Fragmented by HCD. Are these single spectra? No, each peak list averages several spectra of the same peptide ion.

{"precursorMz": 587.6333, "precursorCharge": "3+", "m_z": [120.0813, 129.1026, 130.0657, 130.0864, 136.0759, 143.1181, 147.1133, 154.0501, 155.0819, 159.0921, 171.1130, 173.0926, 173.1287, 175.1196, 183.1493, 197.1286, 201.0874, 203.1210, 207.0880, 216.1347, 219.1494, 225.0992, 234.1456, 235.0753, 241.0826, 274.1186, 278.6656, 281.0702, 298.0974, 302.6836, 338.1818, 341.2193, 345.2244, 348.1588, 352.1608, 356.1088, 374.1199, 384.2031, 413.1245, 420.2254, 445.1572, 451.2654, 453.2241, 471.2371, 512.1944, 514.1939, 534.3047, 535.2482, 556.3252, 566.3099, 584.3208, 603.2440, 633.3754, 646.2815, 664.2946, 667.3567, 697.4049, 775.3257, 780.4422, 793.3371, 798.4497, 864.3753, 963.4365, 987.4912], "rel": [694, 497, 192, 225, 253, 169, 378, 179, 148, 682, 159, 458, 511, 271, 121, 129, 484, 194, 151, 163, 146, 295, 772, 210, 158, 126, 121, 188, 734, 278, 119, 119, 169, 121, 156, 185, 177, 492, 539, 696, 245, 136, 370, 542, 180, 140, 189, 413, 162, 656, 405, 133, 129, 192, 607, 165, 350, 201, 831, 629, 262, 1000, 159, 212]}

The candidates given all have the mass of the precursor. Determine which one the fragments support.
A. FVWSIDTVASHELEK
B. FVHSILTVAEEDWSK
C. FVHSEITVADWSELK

Option: B; peptide: FVHSILTVAEEDWSK.

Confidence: 99%
Peak labels: 120.0813 Imm-F, 129.1026 y1-H2O, 130.0864 y1-NH3, 143.1181 int(VA-CO), 147.1133 y1, 159.0921 Imm-W, 171.1130 int(VA), 173.0926 int(AE-CO), 201.0874 int(AE), 207.0880 int(HS-H2O), 216.1347 y2-H2O, 219.1494 a2, 225.0992 int(HS), 234.1456 y2, 274.1186 int(WS), 338.1818 int(HSI), 356.1088 int(EED-H2O), 374.1199 int(EED), 384.2031 b3, 420.2254 y3, 445.1572 int(AEED), 451.2654 int(HSIL), 453.2241 b4-H2O, 471.2371 b4, 535.2482 y4, 556.3252 a5, 566.3099 b5-H2O, 584.3208 b5, 646.2815 y5-H2O, 664.2946 y5, 697.4049 b6, 775.3257 y6-H2O, 780.4422 b7-H2O, 793.3371 y6, 798.4497 b7, 864.3753 y7, 963.4365 y8